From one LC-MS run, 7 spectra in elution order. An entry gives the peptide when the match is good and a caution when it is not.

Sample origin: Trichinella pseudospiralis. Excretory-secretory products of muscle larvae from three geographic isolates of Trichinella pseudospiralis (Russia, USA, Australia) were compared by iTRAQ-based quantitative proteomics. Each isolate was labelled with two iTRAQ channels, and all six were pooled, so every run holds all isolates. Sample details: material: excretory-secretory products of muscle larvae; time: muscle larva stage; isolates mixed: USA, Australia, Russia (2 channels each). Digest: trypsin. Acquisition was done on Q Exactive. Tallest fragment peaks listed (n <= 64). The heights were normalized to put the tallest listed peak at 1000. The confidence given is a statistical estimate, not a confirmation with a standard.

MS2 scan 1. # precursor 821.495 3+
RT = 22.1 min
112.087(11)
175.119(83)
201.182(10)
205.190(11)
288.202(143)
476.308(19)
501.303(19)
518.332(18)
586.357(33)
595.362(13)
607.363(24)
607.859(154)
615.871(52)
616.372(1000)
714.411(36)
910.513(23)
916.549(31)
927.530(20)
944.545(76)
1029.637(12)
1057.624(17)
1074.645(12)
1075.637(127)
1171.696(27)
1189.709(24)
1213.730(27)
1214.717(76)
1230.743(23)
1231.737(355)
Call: unknown

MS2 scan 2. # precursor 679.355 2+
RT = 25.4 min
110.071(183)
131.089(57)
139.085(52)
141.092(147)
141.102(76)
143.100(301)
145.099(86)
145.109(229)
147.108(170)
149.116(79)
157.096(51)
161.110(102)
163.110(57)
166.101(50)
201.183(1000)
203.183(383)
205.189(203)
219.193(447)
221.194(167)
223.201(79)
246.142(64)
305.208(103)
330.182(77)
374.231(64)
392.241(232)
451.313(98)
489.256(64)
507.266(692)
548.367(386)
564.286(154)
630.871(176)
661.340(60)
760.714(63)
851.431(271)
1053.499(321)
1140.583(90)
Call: [iTRAQ8plex]-SDGPC[Methylthio]PK[iTRAQ8plex] - near certain, 99%
Explained intensity: 30%
Backbone bonds with an ion: 6 of 6
Protein: Serine protease inhibitor Kazal-type 4 (SPINK4, A0A0V1IBM3)
Identified fragments:
y1: 451.31
y2: 548.37
y5: 851.43
b1: 392.24
b2: 507.27
b3: 564.29
b4: 661.34
b2-H2O: 489.26
intact tag: 305.21

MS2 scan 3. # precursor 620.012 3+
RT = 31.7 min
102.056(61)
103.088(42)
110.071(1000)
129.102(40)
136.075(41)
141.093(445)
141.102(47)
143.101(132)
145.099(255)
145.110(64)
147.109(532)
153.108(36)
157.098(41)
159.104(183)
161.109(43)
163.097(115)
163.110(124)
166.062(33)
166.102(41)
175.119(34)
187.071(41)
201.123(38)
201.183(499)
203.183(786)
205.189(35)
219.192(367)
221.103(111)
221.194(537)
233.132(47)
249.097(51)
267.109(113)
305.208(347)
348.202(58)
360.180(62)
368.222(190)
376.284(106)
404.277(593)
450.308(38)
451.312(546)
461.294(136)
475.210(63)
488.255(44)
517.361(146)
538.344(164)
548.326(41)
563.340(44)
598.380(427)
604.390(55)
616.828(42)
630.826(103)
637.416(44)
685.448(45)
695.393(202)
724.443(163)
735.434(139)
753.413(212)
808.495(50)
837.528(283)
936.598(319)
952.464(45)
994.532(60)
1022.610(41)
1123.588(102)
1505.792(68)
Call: FK[iTRAQ8plex]DLGEEHFK[iTRAQ8plex] - near certain, 99%
Explained intensity: 30%
Backbone bonds with an ion: 6 of 9
Protein: Albumin (ALB, P02769)
Identified fragments:
y1: 451.31
y2: 598.38
y3: 735.43
y3 2+: 368.22
b3: 695.39
b3 2+: 348.20
b4: 808.50
b6: 994.53
b7: 1123.59
b8 2+: 630.83
y5-H2O 2+: 488.26
b2-NH3: 563.34
imm H: 110.07
intact tag: 305.21

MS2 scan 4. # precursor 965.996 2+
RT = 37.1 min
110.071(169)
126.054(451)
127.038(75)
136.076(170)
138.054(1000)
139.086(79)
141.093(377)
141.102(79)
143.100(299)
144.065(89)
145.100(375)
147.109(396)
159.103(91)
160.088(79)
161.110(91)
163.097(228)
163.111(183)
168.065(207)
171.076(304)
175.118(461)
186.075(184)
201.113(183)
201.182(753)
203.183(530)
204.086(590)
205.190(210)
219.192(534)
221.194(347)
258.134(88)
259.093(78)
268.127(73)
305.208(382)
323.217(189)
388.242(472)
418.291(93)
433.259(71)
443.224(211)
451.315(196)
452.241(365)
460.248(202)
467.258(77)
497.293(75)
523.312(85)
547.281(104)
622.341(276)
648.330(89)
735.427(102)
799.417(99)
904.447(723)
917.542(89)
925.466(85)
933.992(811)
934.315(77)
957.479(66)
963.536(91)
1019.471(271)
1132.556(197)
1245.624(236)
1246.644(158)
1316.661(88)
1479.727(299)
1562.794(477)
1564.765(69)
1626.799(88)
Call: [iTRAQ8plex]-M[Oxidation]YALLN[Deamidated]QQTSPSTR - very likely, 95%
Explained intensity: 29%
Backbone bonds with an ion: 10 of 13
Identified fragments:
y1: 175.12
y4: 460.25
y5: 547.28
y6: 648.33
y8: 904.45
y9: 1019.47
y10: 1132.56
y11: 1245.62
y12: 1316.66
y13: 1479.73
b1: 452.24
b4: 799.42
y4-NH3: 443.22
b4-CH4SO: 735.43
b6-CH4SO: 963.54
precursor-CH4SO 2+: 933.99
precursor-NH3 2+: 957.48
imm Y: 136.08

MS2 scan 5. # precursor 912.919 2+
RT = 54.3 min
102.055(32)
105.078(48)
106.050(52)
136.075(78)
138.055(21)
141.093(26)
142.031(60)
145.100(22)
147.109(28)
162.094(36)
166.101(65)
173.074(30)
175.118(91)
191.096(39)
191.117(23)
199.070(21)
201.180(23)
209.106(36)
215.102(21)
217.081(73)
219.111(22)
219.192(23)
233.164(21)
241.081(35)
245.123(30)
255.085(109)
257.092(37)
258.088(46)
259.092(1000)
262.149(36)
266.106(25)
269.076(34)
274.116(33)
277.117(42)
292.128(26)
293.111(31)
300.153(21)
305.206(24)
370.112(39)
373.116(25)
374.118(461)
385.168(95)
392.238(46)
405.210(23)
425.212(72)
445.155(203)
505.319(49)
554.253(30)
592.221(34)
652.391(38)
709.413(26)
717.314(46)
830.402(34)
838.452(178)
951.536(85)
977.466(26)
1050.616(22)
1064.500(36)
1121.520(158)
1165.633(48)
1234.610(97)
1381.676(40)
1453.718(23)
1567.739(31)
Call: [iTRAQ8plex]-SLFGEIVDC[Methylthio]FEES - very likely, 90%
Explained intensity: 15%
Backbone bonds with an ion: 9 of 12
Identified fragments:
y1: 106.05
b1: 392.24
b2: 505.32
b3: 652.39
b4: 709.41
b5: 838.45
b6: 951.54
b7: 1050.62
b8: 1165.63
y2-H2O: 217.08
imm E: 102.06

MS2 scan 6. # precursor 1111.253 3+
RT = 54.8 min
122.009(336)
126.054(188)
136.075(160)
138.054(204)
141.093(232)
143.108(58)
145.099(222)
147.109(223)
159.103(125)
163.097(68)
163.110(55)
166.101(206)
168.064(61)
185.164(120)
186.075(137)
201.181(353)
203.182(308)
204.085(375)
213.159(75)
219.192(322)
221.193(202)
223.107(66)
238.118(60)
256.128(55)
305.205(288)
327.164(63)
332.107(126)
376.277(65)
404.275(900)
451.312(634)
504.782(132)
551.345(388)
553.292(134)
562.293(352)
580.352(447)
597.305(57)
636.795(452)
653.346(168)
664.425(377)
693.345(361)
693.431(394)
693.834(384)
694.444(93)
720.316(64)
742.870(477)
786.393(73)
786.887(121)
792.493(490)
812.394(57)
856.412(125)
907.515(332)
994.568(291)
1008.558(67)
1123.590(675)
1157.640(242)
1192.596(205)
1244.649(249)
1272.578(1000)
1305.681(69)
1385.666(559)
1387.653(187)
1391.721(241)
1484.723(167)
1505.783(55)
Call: [iTRAQ8plex]-VFC[Methylthio]ALTTTFYRNLSQIDEWIEK[iTRAQ8plex] - toss-up, 60%; or something unlisted - toss-up, 40%
Identified fragments:
y1: 451.31
y2: 580.35
y3: 693.43
y5: 1008.56
y5 2+: 504.78
y6: 1123.59
y6 2+: 562.29
b1: 404.28
b2: 551.35
y6-H2O 2+: 553.29
a1: 376.28
imm Y: 136.08

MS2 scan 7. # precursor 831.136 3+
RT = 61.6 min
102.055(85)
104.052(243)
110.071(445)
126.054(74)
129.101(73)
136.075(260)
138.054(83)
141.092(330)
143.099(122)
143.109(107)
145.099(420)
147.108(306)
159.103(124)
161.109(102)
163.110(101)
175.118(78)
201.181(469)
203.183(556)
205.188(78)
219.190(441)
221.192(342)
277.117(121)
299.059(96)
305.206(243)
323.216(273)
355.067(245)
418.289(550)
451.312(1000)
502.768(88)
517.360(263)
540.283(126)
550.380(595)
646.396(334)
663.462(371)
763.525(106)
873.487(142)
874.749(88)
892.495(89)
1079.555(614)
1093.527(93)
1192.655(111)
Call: [iTRAQ8plex]-IVEGSTMGISSSFEVLVK[iTRAQ8plex] - very likely, 90%
Explained intensity: 45%
Backbone bonds with an ion: 8 of 17
Identified fragments:
y1: 451.31
y2: 550.38
y3: 663.46
b1: 418.29
b2: 517.36
b3: 646.40
b8: 1079.56
b9: 1192.66
b6-H2O: 873.49
int(FE): 277.12
imm E: 102.06
imm M: 104.05
intact tag: 305.21